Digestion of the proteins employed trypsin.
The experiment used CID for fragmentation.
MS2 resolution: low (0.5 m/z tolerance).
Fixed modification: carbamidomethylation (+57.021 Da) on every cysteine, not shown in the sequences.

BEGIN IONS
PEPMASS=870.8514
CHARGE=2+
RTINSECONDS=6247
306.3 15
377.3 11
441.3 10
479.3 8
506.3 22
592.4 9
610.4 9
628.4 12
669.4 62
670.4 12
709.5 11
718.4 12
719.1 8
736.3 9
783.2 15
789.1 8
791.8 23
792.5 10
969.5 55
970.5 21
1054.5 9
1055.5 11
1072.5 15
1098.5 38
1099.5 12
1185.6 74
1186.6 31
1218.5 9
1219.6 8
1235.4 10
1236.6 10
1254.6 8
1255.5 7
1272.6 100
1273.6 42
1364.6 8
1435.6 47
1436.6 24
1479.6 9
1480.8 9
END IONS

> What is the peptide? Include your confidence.
TGFYSSENWYEDDK
Est. probability: 0.99
Close rivals: none

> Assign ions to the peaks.
b3 306.3
y3 377.3
a4 441.3
y4 506.3
y5 669.4
y5 isotope 670.4
y11-H2O++ 709.5
y11++ 718.4
y12++ 791.8
y7 969.5
y7 isotope 970.5
b9-H2O 1054.5
b9-NH3 1055.5
b9 1072.5
y8 1098.5
y8 isotope 1099.5
y9 1185.6
y9 isotope 1186.6
b10-NH3 1218.5
b10-NH3 isotope 1219.6
b10 1235.4
b10 isotope 1236.6
y10-H2O 1254.6
y10 1272.6
y10 isotope 1273.6
b11 1364.6
y11 1435.6
y11 isotope 1436.6
b12 1479.6
b12 isotope 1480.8

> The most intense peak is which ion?
Peak m/z 1272.6 -> y10: the last 10 residues (SSENWYEDDK), charge 1+.

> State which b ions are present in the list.
b3, b9, b10, b11 and b12.

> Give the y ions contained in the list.
y3, y4, y5, y7, y8, y9, y10, y11 and y12.

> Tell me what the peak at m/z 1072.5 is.
The ion b9 accounts for m/z 1072.5: the first 9 residues (TGFYSSENW), charge 1+.